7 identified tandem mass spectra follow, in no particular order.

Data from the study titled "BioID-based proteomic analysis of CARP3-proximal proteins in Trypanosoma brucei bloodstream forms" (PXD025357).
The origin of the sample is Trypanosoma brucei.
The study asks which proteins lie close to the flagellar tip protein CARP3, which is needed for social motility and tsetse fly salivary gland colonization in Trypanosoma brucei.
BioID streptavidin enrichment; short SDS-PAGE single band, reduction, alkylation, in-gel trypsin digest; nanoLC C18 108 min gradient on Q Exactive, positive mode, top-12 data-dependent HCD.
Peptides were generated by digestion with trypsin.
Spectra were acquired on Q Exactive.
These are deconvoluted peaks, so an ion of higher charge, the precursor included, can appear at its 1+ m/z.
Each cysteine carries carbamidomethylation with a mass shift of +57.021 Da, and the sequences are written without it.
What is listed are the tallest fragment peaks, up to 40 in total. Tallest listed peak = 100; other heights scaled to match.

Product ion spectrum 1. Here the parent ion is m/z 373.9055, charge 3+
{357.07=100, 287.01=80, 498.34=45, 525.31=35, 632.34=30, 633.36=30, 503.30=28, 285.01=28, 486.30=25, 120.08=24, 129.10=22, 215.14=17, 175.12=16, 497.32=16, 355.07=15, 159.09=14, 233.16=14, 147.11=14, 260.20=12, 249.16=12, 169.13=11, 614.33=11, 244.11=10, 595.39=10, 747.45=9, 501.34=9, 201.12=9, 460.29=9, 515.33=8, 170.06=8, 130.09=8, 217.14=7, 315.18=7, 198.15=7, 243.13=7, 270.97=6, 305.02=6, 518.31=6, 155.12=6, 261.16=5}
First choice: ASRPLPPLLR (confidence 90%)
Theoretical neutral mass: 1118.6924 Da
Precursor error: +2.0 ppm
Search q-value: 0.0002
Order not shown by the fragments: A1-R3, P4-L5, P7-L9
What each peak is: 175.12 y1, 315.18 b3, 497.32 a5, 498.34 y4, 525.31 b5, 595.39 y5

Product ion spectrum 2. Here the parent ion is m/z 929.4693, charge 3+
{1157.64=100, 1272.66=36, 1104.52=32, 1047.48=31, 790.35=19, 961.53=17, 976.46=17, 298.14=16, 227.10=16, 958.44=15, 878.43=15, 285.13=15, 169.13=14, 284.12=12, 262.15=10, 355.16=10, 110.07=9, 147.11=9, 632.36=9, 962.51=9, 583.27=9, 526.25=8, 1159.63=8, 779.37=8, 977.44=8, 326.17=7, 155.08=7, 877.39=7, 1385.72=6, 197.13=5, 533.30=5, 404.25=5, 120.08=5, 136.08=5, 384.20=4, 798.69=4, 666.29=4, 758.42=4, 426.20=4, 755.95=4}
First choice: FHVDYQSVAGPEALDPVESLVESVAK (confidence 99%)
Theoretical neutral mass: 2785.3810 Da
Precursor error: +1.8 ppm
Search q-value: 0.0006
Order not shown by the fragments: F1-H2, D4-Q6, P11-A13, P16-V17, E18-L20, S23-A25
What each peak is: 110.07 immonium H, 120.08 immonium F, 136.08 immonium Y, 147.11 y1, 155.08 int(GP), 169.13 int(PV-CO), 197.13 int(PV), 227.10 int(PE), 284.12 int(GPE), 285.13 b2, 298.14 int(PEA), 355.16 int(AGPE), 384.20 b3, 404.25 y4, 526.25 int(PEALD), 533.30 y5, 632.36 y6, 790.35 b6, 877.39 b7, 958.44 b8-H2O, 961.53 y9, 976.46 b8, 1047.48 b9, 1104.52 b10, 1157.64 y11, 1272.66 y12, 1385.72 y13

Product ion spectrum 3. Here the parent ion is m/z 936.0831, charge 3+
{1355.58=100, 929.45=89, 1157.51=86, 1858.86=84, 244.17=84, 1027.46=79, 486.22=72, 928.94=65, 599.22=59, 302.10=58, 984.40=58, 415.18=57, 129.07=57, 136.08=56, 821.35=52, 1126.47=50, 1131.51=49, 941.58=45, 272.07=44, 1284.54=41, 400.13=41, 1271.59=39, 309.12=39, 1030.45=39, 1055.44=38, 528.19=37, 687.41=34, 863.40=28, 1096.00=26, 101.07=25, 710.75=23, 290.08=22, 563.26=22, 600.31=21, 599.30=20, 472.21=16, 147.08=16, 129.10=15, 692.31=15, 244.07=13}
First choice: ECQQAIQELDHVASAAAYEEEMQR (confidence 90%)
Theoretical neutral mass: 2805.2334 Da
Precursor error: -2.1 ppm
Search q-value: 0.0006
Order not shown by the fragments: E1-C2, Q3-V12, S14-A15, E21-R24
What each peak is: 101.07 immonium Q, 136.08 immonium Y, 272.07 b2-H2O, 290.08 b2, 400.13 b3-H2O, 486.22 int(QELD), 528.19 b4-H2O, 563.26 y4, 599.22 b5-H2O, 692.31 y5, 821.35 y6, 984.40 y7, 1030.45 y18-NH3++, 1055.44 y8, 1126.47 y9, 1284.54 y11, 1355.58 y12

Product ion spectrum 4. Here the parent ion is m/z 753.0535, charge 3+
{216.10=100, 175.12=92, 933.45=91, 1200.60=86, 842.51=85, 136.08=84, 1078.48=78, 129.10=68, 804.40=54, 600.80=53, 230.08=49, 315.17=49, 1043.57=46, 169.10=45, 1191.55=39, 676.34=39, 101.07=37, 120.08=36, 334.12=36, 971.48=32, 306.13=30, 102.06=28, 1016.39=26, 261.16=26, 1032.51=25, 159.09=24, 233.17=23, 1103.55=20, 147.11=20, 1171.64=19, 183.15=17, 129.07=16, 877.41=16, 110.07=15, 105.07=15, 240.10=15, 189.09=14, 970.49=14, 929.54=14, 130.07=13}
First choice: DTAGKPIVTSSPAVEQCVIER (confidence 90%)
Theoretical neutral mass: 2256.1420 Da
Precursor error: -1.5 ppm
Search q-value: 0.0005
Order not shown by the fragments: D1-S11, C17-E20
What each peak is: 101.07 immonium Q, 102.06 immonium E, 175.12 y1, 189.09 a2, 600.80 y10++, 676.34 y5, 804.40 y6, 933.45 y7, 1032.51 y8, 1103.55 y9, 1200.60 y10

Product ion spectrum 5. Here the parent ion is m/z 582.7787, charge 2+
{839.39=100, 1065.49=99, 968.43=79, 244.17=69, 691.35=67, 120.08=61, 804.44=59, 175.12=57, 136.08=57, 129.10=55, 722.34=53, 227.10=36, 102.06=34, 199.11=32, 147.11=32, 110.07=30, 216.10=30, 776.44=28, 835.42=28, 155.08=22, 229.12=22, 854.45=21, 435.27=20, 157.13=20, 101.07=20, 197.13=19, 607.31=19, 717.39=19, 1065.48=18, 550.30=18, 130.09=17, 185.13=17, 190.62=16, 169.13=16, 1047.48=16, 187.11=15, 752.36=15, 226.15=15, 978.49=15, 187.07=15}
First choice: VPESSDDFLR (confidence 99%)
Theoretical neutral mass: 1163.5459 Da
Precursor error: -2.6 ppm
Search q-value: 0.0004
Order not shown by the fragments: S5-D6, F8-L9
What each peak is: 102.06 immonium E, 120.08 immonium F, 169.13 a2, 175.12 y1, 197.13 b2, 435.27 y3, 550.30 y4, 752.36 y6, 839.39 y7, 968.43 y8, 1047.48 y9-H2O, 1065.49 y9

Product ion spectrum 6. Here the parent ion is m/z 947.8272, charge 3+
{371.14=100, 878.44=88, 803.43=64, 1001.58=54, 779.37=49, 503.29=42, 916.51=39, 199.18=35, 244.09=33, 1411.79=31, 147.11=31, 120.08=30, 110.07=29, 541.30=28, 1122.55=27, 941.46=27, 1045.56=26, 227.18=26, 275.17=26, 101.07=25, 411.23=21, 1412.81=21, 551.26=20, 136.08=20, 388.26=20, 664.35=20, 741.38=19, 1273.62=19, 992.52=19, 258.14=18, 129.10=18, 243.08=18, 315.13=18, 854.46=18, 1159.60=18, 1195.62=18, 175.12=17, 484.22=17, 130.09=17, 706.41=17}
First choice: LLNEAAELVNQLM[Oxidation]LNNEISNVDIQK (confidence 99%)
Theoretical neutral mass: 2840.4590 Da
Precursor error: +0.3 ppm
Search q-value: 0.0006
Order not shown by the fragments: N3-A5, A6-E7, V9-Q11, L12-L14, S19-V21
What each peak is: 101.07 immonium Q, 129.10 y1-H2O, 130.09 y1-NH3, 147.11 y1, 199.18 a2, 227.18 b2, 258.14 y2-NH3, 275.17 y2, 315.13 int(NEA), 388.26 y3, 503.29 y4, 541.30 b5, 741.38 b7, 803.43 y7, 854.46 b8, 916.51 y8, 1045.56 y9, 1159.60 y10, 1195.62 b11, 1273.62 y11

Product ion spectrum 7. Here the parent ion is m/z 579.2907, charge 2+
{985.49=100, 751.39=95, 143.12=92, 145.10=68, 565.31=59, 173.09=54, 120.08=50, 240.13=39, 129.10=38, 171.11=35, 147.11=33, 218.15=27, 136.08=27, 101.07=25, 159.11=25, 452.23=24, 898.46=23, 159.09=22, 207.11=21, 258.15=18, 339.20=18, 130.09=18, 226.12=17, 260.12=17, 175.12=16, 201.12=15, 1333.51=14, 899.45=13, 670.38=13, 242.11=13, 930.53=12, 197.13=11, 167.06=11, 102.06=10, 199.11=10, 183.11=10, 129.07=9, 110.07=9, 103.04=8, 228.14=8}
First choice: TASFWLNYR (confidence 99%)
Theoretical neutral mass: 1156.5665 Da
Precursor error: +0.3 ppm
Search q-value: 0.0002
Order not shown by the fragments: T1-A2, N7-Y8
What each peak is: 120.08 immonium F, 136.08 immonium Y, 145.10 a2, 159.09 immonium W, 173.09 b2, 175.12 y1, 228.14 int(LN), 242.11 b3-H2O, 260.12 b3, 452.23 y3, 565.31 y4, 751.39 y5, 898.46 y6, 985.49 y7